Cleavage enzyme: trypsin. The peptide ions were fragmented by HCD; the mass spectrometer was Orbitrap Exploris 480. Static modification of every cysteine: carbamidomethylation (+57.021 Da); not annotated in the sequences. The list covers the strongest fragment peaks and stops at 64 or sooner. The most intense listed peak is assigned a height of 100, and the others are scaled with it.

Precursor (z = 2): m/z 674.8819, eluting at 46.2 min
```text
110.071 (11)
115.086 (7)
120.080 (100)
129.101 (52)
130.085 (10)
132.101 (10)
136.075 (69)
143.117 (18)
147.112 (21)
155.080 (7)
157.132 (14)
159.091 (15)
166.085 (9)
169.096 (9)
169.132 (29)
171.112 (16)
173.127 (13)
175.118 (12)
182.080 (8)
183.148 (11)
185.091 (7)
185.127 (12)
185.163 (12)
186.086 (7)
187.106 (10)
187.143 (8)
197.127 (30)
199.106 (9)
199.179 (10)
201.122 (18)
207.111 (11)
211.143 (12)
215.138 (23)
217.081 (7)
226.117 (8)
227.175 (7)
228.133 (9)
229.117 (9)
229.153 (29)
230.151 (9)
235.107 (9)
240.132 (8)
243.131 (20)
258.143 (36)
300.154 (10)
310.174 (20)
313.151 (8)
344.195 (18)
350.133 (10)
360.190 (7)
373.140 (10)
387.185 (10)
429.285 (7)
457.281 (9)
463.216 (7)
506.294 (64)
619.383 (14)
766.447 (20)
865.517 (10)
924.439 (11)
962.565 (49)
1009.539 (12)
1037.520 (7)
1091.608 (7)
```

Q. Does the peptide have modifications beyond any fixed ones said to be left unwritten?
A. Modifications to report: none.

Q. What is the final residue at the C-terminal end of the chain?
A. It is lysine (K).

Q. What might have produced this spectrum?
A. SGIEPVFLPVYK, confident, 99%

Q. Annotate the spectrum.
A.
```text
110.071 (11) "unknown"
115.086 (7) "unknown"
120.080 (100) "imm. F"
129.101 (52) "y1-H2O"
130.085 (10) "y1-NH3"
132.101 (10) "unknown"
136.075 (69) "imm. Y"
143.117 (18) "internal GI-CO"
147.112 (21) "y1"
155.080 (7) "unknown"
157.132 (14) "unknown"
159.091 (15) "unknown"
166.085 (9) "unknown"
169.096 (9) "unknown"
169.132 (29) "internal PV-CO"
171.112 (16) "internal GI"
173.127 (13) "unknown"
175.118 (12) "unknown"
182.080 (8) "unknown"
183.148 (11) "internal LP-CO"
185.091 (7) "unknown"
185.127 (12) "unknown"
185.163 (12) "unknown"
186.086 (7) "unknown"
187.106 (10) "unknown"
187.143 (8) "unknown"
197.127 (30) "internal PV"
199.106 (9) "unknown"
199.179 (10) "unknown"
201.122 (18) "unknown"
207.111 (11) "unknown"
211.143 (12) "internal LP"
215.138 (23) "internal IE-CO"
217.081 (7) "unknown"
226.117 (8) "unknown"
227.175 (7) "unknown"
228.133 (9) "unknown"
229.117 (9) "unknown"
229.153 (29) "unknown"
230.151 (9) "a3"
235.107 (9) "unknown"
240.132 (8) "b3-H2O"
243.131 (20) "internal IE"
258.143 (36) "b3"
300.154 (10) "internal GIE"
310.174 (20) "y2"
313.151 (8) "unknown"
344.195 (18) "internal PVF"
350.133 (10) "unknown"
360.190 (7) "internal PVY"
373.140 (10) "unknown"
387.185 (10) "b4"
429.285 (7) "unknown"
457.281 (9) "internal PVFL"
463.216 (7) "unknown"
506.294 (64) "y4"
619.383 (14) "y5"
766.447 (20) "y6"
865.517 (10) "y7"
924.439 (11) "unknown"
962.565 (49) "y8"
1009.539 (12) "unknown"
1037.520 (7) "unknown"
1091.608 (7) "y9"
```

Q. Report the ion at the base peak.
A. The peak at m/z 120.080 is assigned to imm. F, which represents the immonium ion of phenylalanine.

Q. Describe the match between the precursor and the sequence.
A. Computed m/z 674.8792, giving +4.0 ppm error.

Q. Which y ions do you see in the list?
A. y1, y2, y4, y5, y6, y7, y8 and y9.